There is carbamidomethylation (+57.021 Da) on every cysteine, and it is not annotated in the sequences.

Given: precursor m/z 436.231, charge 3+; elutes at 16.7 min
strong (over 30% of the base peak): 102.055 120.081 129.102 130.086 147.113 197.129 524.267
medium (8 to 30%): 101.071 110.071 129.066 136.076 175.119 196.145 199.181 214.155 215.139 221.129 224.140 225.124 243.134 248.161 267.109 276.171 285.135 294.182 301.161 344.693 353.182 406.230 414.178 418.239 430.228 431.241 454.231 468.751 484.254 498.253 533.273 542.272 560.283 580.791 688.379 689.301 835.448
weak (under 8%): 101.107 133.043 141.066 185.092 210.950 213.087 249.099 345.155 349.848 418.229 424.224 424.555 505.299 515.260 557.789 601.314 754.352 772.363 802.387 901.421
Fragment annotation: Imm-K 101.107, y1-H2O+ 129.102, y1-NH3+ 130.086, y1+ 147.113, y2+ 248.161, b5++ 345.155, y4+ 406.230, p-H2O+++ 430.228, y5+ 505.299, b10++ 580.791, b5+ 689.301, b6+ 802.387
Top candidate: TW[Oxidation]RNDLVSATK
Conf.: favoured

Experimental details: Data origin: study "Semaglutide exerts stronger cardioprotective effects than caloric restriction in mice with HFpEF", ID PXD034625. The sample was sourced from Mus musculus. Experimental condition: material: blood plasma. The proteins were cleaved with trypsin. Fragmentation type: HCD.